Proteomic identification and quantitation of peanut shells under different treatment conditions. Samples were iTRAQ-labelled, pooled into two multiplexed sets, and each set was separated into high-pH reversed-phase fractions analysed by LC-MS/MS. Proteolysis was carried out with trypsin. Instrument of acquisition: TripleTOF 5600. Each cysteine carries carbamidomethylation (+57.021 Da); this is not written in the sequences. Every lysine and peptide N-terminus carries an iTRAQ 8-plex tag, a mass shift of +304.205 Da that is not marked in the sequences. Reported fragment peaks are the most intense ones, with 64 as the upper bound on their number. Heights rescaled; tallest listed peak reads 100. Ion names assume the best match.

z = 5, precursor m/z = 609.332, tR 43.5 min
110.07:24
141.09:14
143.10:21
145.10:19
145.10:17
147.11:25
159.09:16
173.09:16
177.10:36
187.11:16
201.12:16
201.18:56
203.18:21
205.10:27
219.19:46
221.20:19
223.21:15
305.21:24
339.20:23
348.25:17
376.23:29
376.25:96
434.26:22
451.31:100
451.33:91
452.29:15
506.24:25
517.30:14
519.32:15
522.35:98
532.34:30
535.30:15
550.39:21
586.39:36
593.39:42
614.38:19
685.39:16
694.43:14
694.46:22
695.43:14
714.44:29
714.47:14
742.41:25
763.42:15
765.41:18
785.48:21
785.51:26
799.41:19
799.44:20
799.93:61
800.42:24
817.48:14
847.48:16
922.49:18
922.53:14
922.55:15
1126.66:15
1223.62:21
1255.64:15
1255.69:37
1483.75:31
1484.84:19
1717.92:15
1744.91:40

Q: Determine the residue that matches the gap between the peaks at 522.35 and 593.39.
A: The two peaks differ by 71.04; this matches alanine (A), residue mass 71.04.

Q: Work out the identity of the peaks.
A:
- y2+ +AK, 522.35
- y3+ +A, 593.39
- y4+ +T, 694.43
- b1+ +A, 376.25
- b3+ +PI, 586.39
- b4+ +Q, 714.44
- b5+ +A, 785.48
- b6+ +H, 922.55
- b9+ +FGE, 1255.69
- b11++ +LD, 742.41
- b12++ +N, 799.41
- b13+ +F, 1744.91
- b14++ +V, 922.49
- y4-NH3++, 339.20
- a1+, 348.25
- imm. H, 110.07

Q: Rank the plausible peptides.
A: APIQAHFGELDNFVGFSDVTAAK (prob. 0.99)

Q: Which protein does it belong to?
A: Dienelactone hydrolase domain-containing protein (Ahy_B03g067178, A0A445A5Z7), residues 185 to 207.

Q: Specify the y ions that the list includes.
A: y2, y3 and y4.

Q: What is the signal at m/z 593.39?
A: m/z: 593.39 | Ion: y3+ | Description: the last 3 residues (AAK), charge 1+